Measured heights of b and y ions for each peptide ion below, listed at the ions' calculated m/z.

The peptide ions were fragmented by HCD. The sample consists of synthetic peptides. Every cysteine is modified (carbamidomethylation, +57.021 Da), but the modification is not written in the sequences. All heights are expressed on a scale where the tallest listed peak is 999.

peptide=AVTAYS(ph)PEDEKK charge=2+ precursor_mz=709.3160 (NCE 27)
147.113	100	y1
171.113	340	b2
272.160	300	b3
275.208	130	y2
343.198	160	b4
404.250	130	y3
506.261	60	b5
519.277	100	y4
538.221	60	y8^2
573.739	160	y9^2
624.263	999	y10^2
648.320	20	y5
673.797	80	y11^2
745.373	639	y6
912.371	300	y7
1014.382	50	b9
1075.434	390	y8
1143.424	30	b10
1146.471	240	y9
1247.519	380	y10
1271.519	30	b11

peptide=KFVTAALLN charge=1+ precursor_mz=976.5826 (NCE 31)
246.145	80	y2
276.171	110	b2
375.239	260	b3
476.287	150	b4
547.324	440	b5
618.361	709	b6
731.445	999	b7
844.529	539	b8

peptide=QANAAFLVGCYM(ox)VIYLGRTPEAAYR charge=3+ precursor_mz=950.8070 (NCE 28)
175.119	114	y1
200.103	200	b2
314.146	143	b3
385.183	143	b4
456.220	128	b5
480.257	71	y4
567.307	43	y10^2
603.289	71	b6
648.838	43	y11^2
706.352	57	y6
716.373	43	b7
807.400	43	y7
828.432	43	y14^2
909.964	71	y15^2
989.979	128	y16^2
1018.490	999	y17^2
1068.024	685	y18^2
1124.566	485	y19^2
1198.100	571	y20^2
1233.619	328	y21^2
1269.138	114	y22^2
1326.159	185	y23^2
1361.678	57	y24^2

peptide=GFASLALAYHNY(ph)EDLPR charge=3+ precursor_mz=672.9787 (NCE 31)
175.119	70	y1
205.097	669	b2
272.172	240	y2
276.134	180	b3
363.166	70	b4
385.256	440	y3
476.250	10	b5
500.283	60	y4
547.287	10	b6
562.232	430	y8^2
629.325	50	y5
643.764	390	y9^2
679.282	490	y10^2
735.824	549	y11^2
771.343	999	y12^2
827.885	430	y13^2
871.401	709	y14^2
872.355	120	y6
906.919	649	y15^2
986.398	370	y7
1123.457	290	y8
1286.520	190	y9
1357.557	160	y10
1470.641	40	y11
1541.678	20	y12

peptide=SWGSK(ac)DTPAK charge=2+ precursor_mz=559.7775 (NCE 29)
147.113	30	y1
218.150	20	y2
274.119	310	b2
315.203	160	y3
331.140	20	b3
351.195	10	y6^2
416.250	70	y4
423.222	20	y8^2
516.261	80	y9^2
531.277	50	y5
701.383	50	y6
788.415	90	y7
845.436	999	y8

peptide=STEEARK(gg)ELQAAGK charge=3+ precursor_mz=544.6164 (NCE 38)
147.113	360	y1
189.087	440	b2
204.134	999	y2
275.171	699	y3
318.130	30	b3
346.208	579	y4
474.267	180	y5
557.820	80	y9^2
587.351	200	y6
593.339	390	y10^2
657.860	679	y11^2
716.394	80	y7
722.381	849	y12^2
772.905	150	y13^2
1045.491	30	b8

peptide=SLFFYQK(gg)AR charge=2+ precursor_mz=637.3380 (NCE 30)
175.119	110	y1
201.123	420	b2
246.156	120	y2
348.192	280	b3
390.212	110	y5^2
463.746	100	y6^2
488.294	230	y3
495.260	50	b4
537.280	160	y7^2
550.282	30	b8^2
616.353	430	y4
779.416	999	y5
926.484	899	y6
1073.553	500	y7